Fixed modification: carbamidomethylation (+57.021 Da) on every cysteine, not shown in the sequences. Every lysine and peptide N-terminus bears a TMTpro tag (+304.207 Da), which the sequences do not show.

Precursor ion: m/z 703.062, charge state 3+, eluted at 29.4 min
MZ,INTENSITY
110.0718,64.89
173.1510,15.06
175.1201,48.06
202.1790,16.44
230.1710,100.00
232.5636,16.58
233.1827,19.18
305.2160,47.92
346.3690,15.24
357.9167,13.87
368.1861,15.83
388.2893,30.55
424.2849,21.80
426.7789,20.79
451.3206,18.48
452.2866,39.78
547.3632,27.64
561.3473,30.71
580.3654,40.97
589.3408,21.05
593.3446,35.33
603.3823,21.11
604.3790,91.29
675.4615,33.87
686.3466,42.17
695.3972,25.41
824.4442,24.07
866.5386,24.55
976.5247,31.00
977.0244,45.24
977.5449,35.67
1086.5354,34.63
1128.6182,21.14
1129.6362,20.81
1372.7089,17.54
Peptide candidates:
* FHKFDEDEK, 99%
Modified residues: only the fixed ones
Monoisotopic mass: 2106.1567 Da
Share of listed intensity explained: 33%
Protein: Glycerol-3-phosphate dehydrogenase, mitochondrial (Gpd2, Q64521)
Position in protein: 632-640
Stretches of unproven order: F4-D5
What each peak is:
110.0718 immonium H
305.2160 intact tag
424.2849 a1
451.3206 y1
452.2866 b1
561.3473 a2
580.3654 y2
589.3408 b2
695.3972 y3
824.4442 y4
1086.5354 y6

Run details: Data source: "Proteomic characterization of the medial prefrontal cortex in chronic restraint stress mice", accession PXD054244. The sample material stems from Mus musculus. Experimental condition: material: medial prefrontal cortex. The proteins were cleaved with trypsin. The experiment used Orbitrap Fusion Lumos as its mass spectrometer.